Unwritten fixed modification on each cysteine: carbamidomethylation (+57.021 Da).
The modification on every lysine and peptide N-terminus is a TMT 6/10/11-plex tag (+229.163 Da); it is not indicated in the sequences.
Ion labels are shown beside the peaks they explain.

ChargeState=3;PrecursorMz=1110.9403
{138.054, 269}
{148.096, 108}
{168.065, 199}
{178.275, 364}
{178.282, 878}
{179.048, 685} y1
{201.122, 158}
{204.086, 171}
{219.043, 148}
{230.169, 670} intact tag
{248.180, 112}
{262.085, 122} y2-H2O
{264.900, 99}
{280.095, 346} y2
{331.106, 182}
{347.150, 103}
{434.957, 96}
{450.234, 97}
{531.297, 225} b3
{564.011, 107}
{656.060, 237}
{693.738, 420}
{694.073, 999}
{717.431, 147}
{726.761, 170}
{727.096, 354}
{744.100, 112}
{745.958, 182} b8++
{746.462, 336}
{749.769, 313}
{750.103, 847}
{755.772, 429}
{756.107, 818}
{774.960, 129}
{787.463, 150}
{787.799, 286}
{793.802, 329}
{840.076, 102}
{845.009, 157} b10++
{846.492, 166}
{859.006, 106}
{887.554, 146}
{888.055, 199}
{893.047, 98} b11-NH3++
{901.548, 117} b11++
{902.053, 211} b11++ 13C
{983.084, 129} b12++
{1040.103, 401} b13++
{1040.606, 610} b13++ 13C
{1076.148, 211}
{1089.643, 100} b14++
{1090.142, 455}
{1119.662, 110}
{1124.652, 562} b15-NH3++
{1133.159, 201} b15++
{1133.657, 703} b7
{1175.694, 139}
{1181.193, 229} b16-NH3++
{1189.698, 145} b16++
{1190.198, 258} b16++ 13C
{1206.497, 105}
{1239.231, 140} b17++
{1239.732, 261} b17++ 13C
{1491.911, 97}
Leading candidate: SVDKSTGKPTLYNVSLVLSDTASTC
Match confidence: 99%
Next best: -
Precursor mass error: -0.2 ppm; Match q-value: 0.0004; Order not shown by the fragments: S1-D3, K4-G7, P9-T10, L18-S23

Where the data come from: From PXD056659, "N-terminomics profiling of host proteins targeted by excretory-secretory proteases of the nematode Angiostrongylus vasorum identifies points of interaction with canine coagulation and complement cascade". Species in the dataset: Canis lupus familiaris and Angiostrongylus vasorum. Sample conditions: material: serum; health: healthy; tmt channels: Angiostrongylus vasorum ESP-treated and PBS control, 5 dogs each; extract: post-polymer N-terminal peptides (TAILS). The proteins had been digested by trypsin. How were the spectra acquired? On Orbitrap Fusion Lumos, using HCD.